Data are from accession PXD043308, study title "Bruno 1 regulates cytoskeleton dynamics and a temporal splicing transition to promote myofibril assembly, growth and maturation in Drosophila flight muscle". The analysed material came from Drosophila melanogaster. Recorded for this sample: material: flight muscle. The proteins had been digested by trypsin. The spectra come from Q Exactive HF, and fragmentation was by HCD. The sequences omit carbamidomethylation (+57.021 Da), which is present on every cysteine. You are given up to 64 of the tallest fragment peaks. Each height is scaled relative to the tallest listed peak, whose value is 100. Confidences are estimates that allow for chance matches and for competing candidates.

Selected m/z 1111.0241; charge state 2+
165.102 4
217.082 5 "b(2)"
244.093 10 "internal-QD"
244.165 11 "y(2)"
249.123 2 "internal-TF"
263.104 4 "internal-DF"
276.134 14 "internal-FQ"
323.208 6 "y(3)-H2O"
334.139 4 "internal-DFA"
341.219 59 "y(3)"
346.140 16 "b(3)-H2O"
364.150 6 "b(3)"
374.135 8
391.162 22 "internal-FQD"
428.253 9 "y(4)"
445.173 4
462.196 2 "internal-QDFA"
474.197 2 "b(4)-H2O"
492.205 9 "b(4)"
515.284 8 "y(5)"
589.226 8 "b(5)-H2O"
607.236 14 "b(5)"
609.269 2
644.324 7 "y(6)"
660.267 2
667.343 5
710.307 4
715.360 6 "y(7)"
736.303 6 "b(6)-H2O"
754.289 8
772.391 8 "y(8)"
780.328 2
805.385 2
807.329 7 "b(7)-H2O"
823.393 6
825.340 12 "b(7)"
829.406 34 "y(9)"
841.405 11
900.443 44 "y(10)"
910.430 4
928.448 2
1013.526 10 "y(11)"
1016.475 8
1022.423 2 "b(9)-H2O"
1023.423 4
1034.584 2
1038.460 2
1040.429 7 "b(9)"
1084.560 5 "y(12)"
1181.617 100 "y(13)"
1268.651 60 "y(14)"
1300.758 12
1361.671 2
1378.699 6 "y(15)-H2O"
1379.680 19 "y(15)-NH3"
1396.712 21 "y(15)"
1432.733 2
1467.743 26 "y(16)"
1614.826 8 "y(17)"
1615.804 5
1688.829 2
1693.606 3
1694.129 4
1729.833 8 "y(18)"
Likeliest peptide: DTFQDFAQSPAIAGGAESSPPK
How sure: 0.99
Elemental formula: C97H145N25O35 | Precursor error: +0.1 ppm | Backbone bonds with an ion: 19 of 21 | Protein match: MICOS complex subunit MIC13 homolog QIL1 (QIL1, Q9VVH3) | Position in protein: 101-122 | Taxon: Drosophila melanogaster | Precursor neutral mass: 2220.034 Da | Order not shown by the fragments: D1-T2, P21-K22